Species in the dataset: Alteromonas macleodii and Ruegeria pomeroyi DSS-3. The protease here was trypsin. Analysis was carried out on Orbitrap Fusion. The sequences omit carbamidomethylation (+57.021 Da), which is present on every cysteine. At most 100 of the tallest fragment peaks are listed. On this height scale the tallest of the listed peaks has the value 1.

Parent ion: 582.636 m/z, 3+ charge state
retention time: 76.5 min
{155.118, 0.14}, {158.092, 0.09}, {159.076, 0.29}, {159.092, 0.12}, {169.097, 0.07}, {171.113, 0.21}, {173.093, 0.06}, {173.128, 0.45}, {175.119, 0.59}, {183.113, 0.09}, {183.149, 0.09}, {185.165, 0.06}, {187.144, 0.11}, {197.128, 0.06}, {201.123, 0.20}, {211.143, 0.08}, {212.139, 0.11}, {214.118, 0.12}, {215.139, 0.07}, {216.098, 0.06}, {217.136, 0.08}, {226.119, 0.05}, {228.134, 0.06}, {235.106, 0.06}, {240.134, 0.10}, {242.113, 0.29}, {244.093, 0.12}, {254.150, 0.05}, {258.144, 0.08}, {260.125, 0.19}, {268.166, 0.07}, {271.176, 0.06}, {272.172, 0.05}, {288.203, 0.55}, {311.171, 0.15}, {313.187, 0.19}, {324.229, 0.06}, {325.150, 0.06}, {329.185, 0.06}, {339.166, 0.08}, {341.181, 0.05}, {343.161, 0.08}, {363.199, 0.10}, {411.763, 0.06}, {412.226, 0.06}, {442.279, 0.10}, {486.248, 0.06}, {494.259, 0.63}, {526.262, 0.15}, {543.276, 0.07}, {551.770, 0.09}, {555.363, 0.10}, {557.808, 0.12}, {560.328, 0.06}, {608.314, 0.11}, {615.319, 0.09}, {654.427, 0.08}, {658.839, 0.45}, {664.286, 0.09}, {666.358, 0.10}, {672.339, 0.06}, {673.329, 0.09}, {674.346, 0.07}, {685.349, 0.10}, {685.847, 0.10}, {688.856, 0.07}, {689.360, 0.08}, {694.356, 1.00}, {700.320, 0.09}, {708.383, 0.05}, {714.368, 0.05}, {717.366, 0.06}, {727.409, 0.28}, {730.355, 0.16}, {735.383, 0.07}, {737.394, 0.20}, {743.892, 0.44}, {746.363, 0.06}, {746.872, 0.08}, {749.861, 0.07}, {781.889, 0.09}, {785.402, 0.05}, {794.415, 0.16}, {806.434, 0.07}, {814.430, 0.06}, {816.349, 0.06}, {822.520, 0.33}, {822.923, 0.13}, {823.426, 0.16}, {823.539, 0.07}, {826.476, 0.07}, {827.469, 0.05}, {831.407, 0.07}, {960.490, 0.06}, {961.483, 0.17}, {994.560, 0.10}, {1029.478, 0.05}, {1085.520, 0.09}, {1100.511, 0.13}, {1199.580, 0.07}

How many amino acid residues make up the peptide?
Peptide length = 15 residues.

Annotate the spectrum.
ion	m/z
y1	175.12
y2	288.20
y5	717.37
y7^2	494.26
y8^2	551.77
y9^2	608.31
y10^2	658.84
y11^2	694.36
y12^2	743.89
y13^2	794.42
y14^2	822.92
b2	159.08
b3	260.13
y1-17	158.09
y2-17	271.18
y8-17	1085.52
y11-18^2	685.35
y11-17^2	685.85
y12-17^2	735.38
y13-18^2	785.40
b3-18	242.11
b4-18	341.18
AT internal	173.09
TV-28 internal	173.13
TV-18 internal	183.11
TI-28 internal	187.14
TI-18 internal	197.13
TV internal	201.12
TI internal	215.14
GTV-18 internal	240.13
GTV internal	258.14
W immonium	159.09
y14^2 iso1	823.43

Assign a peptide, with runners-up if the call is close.
TGTVATIDNRNWELR (secure, 99%)
Likely interfering peptide: VAGDPAVLGPLR (2+), giving b2 171.11, b3 228.13, b4 343.16, y4 442.28, y5 555.36, y6 654.43, y8 822.52, y10 994.56